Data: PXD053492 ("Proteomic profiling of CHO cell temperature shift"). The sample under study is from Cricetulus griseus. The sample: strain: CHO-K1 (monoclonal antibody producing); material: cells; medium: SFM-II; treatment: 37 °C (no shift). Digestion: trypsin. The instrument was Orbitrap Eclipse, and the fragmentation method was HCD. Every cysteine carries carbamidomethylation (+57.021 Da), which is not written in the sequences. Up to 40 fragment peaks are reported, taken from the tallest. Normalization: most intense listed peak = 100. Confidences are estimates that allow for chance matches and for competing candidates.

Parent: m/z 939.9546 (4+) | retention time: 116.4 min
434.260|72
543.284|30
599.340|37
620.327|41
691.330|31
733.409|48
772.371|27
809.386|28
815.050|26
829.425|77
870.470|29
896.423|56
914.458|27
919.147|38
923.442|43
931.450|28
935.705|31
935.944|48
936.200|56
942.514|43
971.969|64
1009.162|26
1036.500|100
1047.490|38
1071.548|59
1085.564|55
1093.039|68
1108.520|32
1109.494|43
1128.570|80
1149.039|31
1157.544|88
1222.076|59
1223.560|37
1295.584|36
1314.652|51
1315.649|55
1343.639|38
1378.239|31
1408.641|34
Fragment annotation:
434.260 y(4)+
543.284 y(10)++
599.340 b(5)+
620.327 y(6)+
691.330 y(18)+++
733.409 y(7)+
815.050 y(21)+++
829.425 b(7)+
870.470 y(8)+
914.458 y(16)++
935.705 parent-NH3++++
942.514 b(8)+
971.969 y(17)++
1036.500 y(18)++
1071.548 b(9)+
1085.564 y(10)+
1093.039 y(19)++
1108.520 b(28)+++
1128.570 b(10)+
1149.039 y(20)-NH3++
1157.544 y(20)++
1222.076 y(21)++
1314.652 b(11)+
1315.649 b(11)+ isotope
1343.639 y(23)++
Sequence: KIEDLTELEGWEELEDDEKEQISQHIADLSSK
Confidence: near certain
Other contenders: nothing close
Modifications: none; Monoisotopic mass: 3755.7901 Da; Precursor error: -0.2 ppm; Bond coverage: 16 of 31; Protein: DNA ligase (Lig3, G3GTU1); Location: 157-188; Order not shown by the fragments: K1-L5, T6-E7, D17-I22, S23-Q24, A27-D28, L29-K32